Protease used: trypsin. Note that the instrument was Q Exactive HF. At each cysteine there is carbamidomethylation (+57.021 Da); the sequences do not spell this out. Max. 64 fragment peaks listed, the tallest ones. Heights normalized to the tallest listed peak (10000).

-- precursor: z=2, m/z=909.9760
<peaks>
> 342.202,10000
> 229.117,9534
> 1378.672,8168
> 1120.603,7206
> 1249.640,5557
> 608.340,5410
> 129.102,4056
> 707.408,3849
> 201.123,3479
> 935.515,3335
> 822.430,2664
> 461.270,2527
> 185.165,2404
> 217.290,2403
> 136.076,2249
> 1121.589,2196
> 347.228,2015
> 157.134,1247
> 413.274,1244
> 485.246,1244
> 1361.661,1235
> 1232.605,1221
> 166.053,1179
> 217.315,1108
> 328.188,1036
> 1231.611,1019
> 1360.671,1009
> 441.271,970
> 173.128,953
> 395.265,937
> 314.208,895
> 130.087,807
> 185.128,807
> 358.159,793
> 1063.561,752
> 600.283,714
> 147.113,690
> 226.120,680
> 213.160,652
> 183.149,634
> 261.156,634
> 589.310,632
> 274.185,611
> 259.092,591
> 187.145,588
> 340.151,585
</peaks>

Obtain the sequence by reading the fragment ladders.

The precursor is at m/z 909.9760, its charge is 2+, and its neutral mass is 1817.937 Da.

y-ion ladder, read starting at the C-terminus, from H2O plus a proton (19.018):
y1 147.113: +128.095 = K
y3 347.228: +200.115 = a gap, perhaps L/I + S, or T + V
y4 461.270: +114.042 = N
y5 608.340: +147.070 = F
y6 707.408: +99.068 = V
y7 822.430: +115.022 = D
y8 935.515: +113.085 = L/I
y9 1063.561: +128.046 = Q
y ion 1249.640: +186.079 = a gap, perhaps W, or A + D, or E + G
y ion 1378.672: +129.032 = E
From the last y ion up to MH+: 440.27 = unidentified residues

We read the b series from the N-terminus, starting from a proton (1.007):
b2 229.117: +228.110 = a gap, perhaps D + L/I, or E + V, or M + P
b3 342.202: +113.085 = L/I
b4 441.271: +99.069 = V

Reading, N- to C-terminus: [228.110 Da]LVE[186.079 Da]QLDVFN[200.115 Da]K (unresolved stretches are given as masses). Mass does not tell L from I, so L stands for either.

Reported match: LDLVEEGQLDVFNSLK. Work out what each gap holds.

228.110 = LD (calculated 228.111)
186.079 = EG (calculated 186.064)
200.115 = SL (calculated 200.116)
Total: 1817.941 Da calculated, 1817.937 Da from the precursor.

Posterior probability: 99%
Labelled peaks: 147.113 [y1 +K]; 347.228 [y3 +SL]; 461.270 [y4 +N]; 608.340 [y5 +F]; 707.408 [y6 +V]; 822.430 [y7 +D]; 935.515 [y8 +L]; 1063.561 [y9 +Q]; 1120.603 [y10 +G]; 1249.640 [y11 +E]; 1378.672 [y12 +E]; 229.117 [b2 +LD]; 342.202 [b3 +L]; 441.271 [b4 +V]; 129.102 [y1-H2O]; 130.087 [y1-NH3]; 1231.611 [y11-H2O]; 1232.605 [y11-NH3]; 1360.671 [y12-H2O]; 1361.661 [y12-NH3]; 201.123 [a2]; 314.208 [a3]; 413.274 [a4]; 185.165 [LV-CO internal]; 213.160 [LV internal]; 259.092 [EE internal]; 328.188 [DLV internal]; 340.151 [VEE-H2O internal]; 358.159 [VEE internal]